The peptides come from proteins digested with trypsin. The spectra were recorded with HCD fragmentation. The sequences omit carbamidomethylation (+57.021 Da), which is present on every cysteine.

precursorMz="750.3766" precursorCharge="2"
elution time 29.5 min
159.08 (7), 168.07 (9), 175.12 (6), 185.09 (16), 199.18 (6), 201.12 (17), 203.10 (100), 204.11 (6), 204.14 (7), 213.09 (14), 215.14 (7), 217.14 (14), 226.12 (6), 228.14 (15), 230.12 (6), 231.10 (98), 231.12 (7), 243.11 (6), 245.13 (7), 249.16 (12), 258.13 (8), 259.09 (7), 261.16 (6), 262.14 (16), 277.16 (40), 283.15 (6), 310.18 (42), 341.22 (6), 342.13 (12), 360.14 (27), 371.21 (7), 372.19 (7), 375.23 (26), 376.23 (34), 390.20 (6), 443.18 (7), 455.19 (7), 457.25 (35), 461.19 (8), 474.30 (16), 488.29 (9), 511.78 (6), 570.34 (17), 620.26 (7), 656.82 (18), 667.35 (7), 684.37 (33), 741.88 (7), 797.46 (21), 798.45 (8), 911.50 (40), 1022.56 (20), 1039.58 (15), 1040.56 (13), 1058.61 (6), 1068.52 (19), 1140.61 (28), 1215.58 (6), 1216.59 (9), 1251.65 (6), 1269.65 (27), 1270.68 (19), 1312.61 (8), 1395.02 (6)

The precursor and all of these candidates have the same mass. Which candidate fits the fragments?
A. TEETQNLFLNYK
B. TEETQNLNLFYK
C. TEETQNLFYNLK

Answer: B
Ion types: b and y; matched: 10 for A, 12 for B and 9 for C.

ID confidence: 99%
Annotated peaks: 310.18 y2, 457.25 y3, 570.34 y4, 684.37 y5, 797.46 y6, 911.50 y7, 1039.58 y8, 1140.61 y9, 1269.65 y10, 231.10 b2, 360.14 b3, 461.19 b4, 667.35 y5-NH3, 1251.65 y10-H2O, 213.09 b2-H2O, 342.13 b3-H2O, 443.18 b4-H2O, 203.10 a2, 228.14 internal NL, 230.12 internal TQ, 243.11 internal QN, 259.09 internal EE, 261.16 internal LF, 341.22 internal LNL, 488.29 internal LNLF